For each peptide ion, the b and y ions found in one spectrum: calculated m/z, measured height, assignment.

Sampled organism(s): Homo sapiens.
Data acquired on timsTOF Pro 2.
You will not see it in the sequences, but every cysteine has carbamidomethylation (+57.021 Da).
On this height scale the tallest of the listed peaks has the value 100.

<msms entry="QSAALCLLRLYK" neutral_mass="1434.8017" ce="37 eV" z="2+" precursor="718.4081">
<masses>310.18 358.17 423.26 579.36 631.29 692.45 744.37 805.53 965.56 1013.56 1078.64 1126.64 1149.68 1220.72 1289.70 1307.75</masses>
<heights>32 70 53 55 49 54 42 65 73 37 58 37 100 30 38 28</heights>
<label>"y2" "b4" "y3" "y4" "b6" "y5" "b7" "y6" "y7" "b9" "y8" "b10" "y9" "y10" "b11" "y11"</label>
</msms>

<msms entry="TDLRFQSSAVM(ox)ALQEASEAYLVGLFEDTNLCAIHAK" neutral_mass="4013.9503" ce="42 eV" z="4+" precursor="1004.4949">
<masses>330.17 355.21 424.72 468.29 486.27 503.75 514.27 539.33 553.29 571.78 626.80 633.34 636.31 662.32 699.36 709.84 718.86 761.39 766.38 782.89 794.89 812.44 844.43 847.41 848.43 882.93 900.97 926.45 926.49 935.46 982.50 990.97 1006.50 1018.02 1026.49 1027.54 1082.54 1105.56 1108.02 1126.06 1142.56 1161.58 1164.56 1214.10 1226.10 1252.60 1271.60 1290.13 1299.15 1323.64 1346.67 1372.68 1382.19 1418.67 1436.72 1455.70 1505.24 1531.76 1564.78 1588.78 1687.85</masses>
<heights>13 25 10 20 5 29 6 3 46 12 83 14 9 100 15 8 32 10 17 14 17 16 19 43 17 21 9 8 5 3 19 1 47 32 12 6 25 34 10 34 8 38 2 10 55 12 4 53 6 12 17 6 13 5 6 20 7 5 2 14 6</heights>
<label>"b3" "y3" "b7(2+)" "y4" "b4" "b9(2+)" "y9(2+)" "y5" "b10(2+)" "y10(2+)" "b11(2+)" "b5" "y11(2+)" "b12(2+)" "y6" "y12(2+)" "b13(2+)" "b6" "y13(2+)" "b14(2+)" "y14(2+)" "y7" "y15(2+)" "b15(2+)" "b7" "b16(2+)" "y16(2+)" "b17(2+)" "y8" "b8" "y17(2+)" "b18(2+)" "b9" "y18(2+)" "b19(2+)" "y9" "y19(2+)" "b10" "b20(2+)" "y20(2+)" "y10" "y21(2+)" "b21(2+)" "b22(2+)" "y22(2+)" "b11" "y11" "y23(2+)" "b24(2+)" "b12" "y24(2+)" "b25(2+)" "y25(2+)" "y12" "b13" "y26(2+)" "y27(2+)" "y13" "b14" "y14" "y15"</label>
</msms>

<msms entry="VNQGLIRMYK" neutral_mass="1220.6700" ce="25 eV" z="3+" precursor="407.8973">
<masses>310.18 412.25 440.76 456.76 561.81 597.32 625.37 710.40 823.49 880.51</masses>
<heights>89 92 100 98 94 66 55 56 62 44</heights>
<label>"y2" "y6(2+)" "y7(2+)" "b8(2+)" "y9(2+)" "y4" "b6" "y5" "y6" "y7"</label>
</msms>

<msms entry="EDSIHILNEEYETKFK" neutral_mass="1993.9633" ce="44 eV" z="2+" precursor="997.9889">
<masses>523.32 582.25 695.34 815.43 1300.64 1472.65</masses>
<heights>54 86 97 89 64 100</heights>
<label>"y4" "b5" "b6" "y6" "y10" "b12"</label>
</msms>

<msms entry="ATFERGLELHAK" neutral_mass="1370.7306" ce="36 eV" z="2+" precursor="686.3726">
<masses>355.21 605.30 904.45 1017.54 1154.60</masses>
<heights>100 83 90 30 88</heights>
<label>"y3" "b5" "b8" "b9" "b10"</label>
</msms>

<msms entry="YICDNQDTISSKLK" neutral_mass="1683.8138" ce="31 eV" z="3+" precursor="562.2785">
<masses>260.20 277.15 338.22 388.29 388.75 437.19 475.32 510.29 552.21 562.36 567.31 624.83 666.26 675.44 704.84 761.38 776.49 794.31 891.51 909.34 1010.39 1019.57 1133.62</masses>
<heights>16 34 40 25 39 18 4 25 25 56 29 24 23 19 100 37 39 18 20 10 16 29 11</heights>
<label>"y2" "b2" "y6(2+)" "y3" "y7(2+)" "b3" "y4" "y9(2+)" "b4" "y5" "y10(2+)" "y11(2+)" "b5" "y6" "y12(2+)" "y13(2+)" "y7" "b6" "y8" "b7" "b8" "y9" "y10"</label>
</msms>